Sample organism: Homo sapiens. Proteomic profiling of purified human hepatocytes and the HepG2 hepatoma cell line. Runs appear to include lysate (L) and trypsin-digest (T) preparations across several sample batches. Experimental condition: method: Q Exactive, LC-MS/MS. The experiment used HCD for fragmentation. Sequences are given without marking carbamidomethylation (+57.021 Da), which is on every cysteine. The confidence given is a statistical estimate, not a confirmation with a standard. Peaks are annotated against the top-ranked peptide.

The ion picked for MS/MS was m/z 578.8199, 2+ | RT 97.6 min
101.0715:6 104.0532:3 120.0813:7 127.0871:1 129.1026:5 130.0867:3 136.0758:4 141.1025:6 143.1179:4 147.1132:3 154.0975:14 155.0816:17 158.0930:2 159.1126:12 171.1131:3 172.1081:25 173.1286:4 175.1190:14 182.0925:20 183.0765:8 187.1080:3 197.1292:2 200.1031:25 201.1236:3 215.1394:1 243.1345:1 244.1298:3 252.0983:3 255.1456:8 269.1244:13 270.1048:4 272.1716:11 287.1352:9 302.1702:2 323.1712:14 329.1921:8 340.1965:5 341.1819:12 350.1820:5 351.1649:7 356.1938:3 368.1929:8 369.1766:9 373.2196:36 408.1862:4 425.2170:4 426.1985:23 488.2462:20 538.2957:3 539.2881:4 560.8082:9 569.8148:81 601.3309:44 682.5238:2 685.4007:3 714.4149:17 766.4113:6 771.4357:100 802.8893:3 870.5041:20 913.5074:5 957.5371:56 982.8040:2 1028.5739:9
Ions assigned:
175.1190: y1+
272.1716: y2+
373.2196: y3+
488.2462: y4+
601.3309: y5+
714.4149: y6+
771.4357: y7+
870.5041: y8+
957.5371: y9+
1028.5739: y10+
200.1031: b2+
287.1352: b3+
158.0930: y1-NH3+
255.1456: y2-NH3+
356.1938: y3-NH3+
182.0925: b2-H2O+
183.0765: b2-NH3+
269.1244: b3-H2O+
368.1929: b4-H2O+
369.1766: b4-NH3+
425.2170: b5-H2O+
426.1985: b5-NH3+
538.2957: b6-H2O+
539.2881: b6-NH3+
766.4113: b8-H2O+
101.0715: a1+
172.1081: a2+
569.8148: precursor-H2O++
143.1179: internal GL-CO
159.1126: internal SV-CO
171.1131: internal GL
187.1080: internal SV
244.1298: internal SVG
Shortlist:
- QASVGLLDTPR	99%
Modifications: none; Formula: C49H85N15O17; Theoretical neutral mass: 1155.6248 Da; Explained intensity: 79%; Protein match: Calcium-regulated heat-stable protein 1 (CARHSP1, Q9Y2V2); Residues: 15-25; Taxon: Homo sapiens; Precursor neutral mass: 1155.625 Da; Order not shown by the fragments: none